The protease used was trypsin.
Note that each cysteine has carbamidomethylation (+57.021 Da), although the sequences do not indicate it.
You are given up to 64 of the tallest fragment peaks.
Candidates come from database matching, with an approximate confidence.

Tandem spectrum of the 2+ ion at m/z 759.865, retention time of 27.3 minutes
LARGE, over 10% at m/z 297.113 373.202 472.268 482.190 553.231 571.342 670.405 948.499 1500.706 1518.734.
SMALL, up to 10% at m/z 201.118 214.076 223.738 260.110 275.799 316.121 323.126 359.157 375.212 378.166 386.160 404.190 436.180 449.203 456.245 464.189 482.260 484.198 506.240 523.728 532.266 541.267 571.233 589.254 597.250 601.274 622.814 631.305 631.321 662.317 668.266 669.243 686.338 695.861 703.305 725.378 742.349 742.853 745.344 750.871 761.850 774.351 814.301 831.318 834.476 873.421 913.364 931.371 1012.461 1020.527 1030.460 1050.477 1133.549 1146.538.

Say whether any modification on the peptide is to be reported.
None.

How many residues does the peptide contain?
Length: 14 residues.

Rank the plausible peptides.
EQGANADYVVVPEK
P(correct): 99%

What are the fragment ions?
297.113 [b3-H2O]; 373.202 [y3]; 386.160 [b4]; 472.268 [y4]; 482.190 [b5-H2O]; 553.231 [b6-H2O]; 571.233 [b6]; 571.342 [y5]; 622.814 [y12-NH3++]; 631.321 [y12++]; 668.266 [b7-H2O]; 669.243 [b7-NH3]; 670.405 [y6]; 686.338 [y13-H2O++]; 750.871 [precursor-H2O++]; 831.318 [b8-H2O]; 931.371 [b9-NH3]; 948.499 [y8]; 1030.460 [b10-NH3]; 1146.538 [b11]; 1518.734 [precursor]

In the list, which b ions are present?
b4, b6 and b11.